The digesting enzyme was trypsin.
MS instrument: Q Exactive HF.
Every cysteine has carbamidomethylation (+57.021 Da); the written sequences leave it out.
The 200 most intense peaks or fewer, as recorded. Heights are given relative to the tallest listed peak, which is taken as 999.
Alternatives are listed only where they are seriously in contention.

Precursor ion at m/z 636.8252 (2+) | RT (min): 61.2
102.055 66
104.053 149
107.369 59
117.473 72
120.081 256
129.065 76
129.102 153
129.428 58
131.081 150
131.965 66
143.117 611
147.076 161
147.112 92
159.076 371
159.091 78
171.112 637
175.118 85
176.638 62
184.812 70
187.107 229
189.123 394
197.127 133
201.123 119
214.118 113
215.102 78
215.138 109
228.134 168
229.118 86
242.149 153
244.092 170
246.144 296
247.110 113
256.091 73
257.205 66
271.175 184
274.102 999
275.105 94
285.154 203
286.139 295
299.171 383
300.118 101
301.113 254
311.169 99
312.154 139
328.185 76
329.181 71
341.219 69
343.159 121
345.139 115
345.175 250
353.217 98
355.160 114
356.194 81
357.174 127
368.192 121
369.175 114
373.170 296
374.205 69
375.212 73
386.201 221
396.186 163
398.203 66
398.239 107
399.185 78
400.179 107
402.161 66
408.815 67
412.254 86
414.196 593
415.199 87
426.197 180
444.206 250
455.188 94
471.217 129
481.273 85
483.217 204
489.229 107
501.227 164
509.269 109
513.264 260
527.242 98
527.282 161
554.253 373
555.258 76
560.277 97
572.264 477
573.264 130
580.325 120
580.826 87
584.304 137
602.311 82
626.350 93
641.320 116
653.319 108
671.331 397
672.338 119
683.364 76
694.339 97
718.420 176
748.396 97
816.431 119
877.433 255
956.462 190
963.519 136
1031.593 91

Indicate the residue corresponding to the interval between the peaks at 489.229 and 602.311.
The step is 113.082; leucine or isoleucine (L/I) has residue mass 113.084 and matches it.

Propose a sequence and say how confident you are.
SADVAGAVIDGAGLG
Probability: 99%

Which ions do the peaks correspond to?
131.08 [a2], 159.08 [b2], 171.11 [y2-H2O], 189.12 [y2], 228.13 [y3-H2O], 242.15 [internal AGL], 244.09 [internal DGA], 246.14 [y3], 256.09 [b3-H2O], 274.10 [b3], 275.11 [b3 M+1], 286.14 [internal ADV], 299.17 [y4-H2O], 301.11 [internal DGAG], 328.19 [internal VID], 341.22 [internal GAVI], 343.16 [internal DVAG], 345.18 [a4], 355.16 [b4-H2O], 357.17 [internal ADVA], 373.17 [b4], 374.21 [y5], 426.20 [b5-H2O], 444.21 [b5], 471.22 [y6-H2O], 483.22 [b6-H2O], 489.23 [y6], 501.23 [b6], 554.25 [b7-H2O], 555.26 [b7-H2O M+1], 572.26 [b7], 573.26 [b7 M+1], 584.30 [y7-H2O], 602.31 [y7], 653.32 [b8-H2O], 671.33 [b8], 672.34 [b8 M+1], 683.36 [y8-H2O], 956.46 [b11]

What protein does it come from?
DELTA-actitoxin-Afr1a (B9W5G6), residues 1 to 15; the same sequence is also encoded elsewhere (other genes: 1).